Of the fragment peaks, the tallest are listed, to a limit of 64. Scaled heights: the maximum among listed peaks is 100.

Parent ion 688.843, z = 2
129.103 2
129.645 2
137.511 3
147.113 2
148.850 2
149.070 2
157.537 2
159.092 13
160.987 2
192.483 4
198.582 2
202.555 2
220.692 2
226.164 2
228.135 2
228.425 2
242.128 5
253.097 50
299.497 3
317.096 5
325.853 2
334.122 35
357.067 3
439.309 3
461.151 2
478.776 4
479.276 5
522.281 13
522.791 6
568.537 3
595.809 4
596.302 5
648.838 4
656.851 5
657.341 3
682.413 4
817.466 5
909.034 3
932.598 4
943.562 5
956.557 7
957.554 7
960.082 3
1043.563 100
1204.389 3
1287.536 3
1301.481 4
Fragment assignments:
  147.113 y1 +K
  817.466 y6
  1043.563 y8 +PE
  522.281 y8²⁺
  334.122 b2 +WM[Oxidation]
  129.103 y1-H2O
  159.092 imm W
Peptide: WM[Oxidation]PELSK[Succinyl]EIK (likely); WM[Oxidation]PELSKEIK[Succinyl] (long shot)
The doubt is over which residue is modified.
Organism: Saccharomyces cerevisiae | Neutral mass: 1375.671 Da

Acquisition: The biological material was derived from Saccharomyces cerevisiae. Experimental condition: material: mitochondria (mitoplasts); genotype: wild type; extract: anti-succinyllysine enrichment. The proteins underwent trypsin digestion. MS/MS on LTQ Orbitrap Elite, fragmentation by HCD.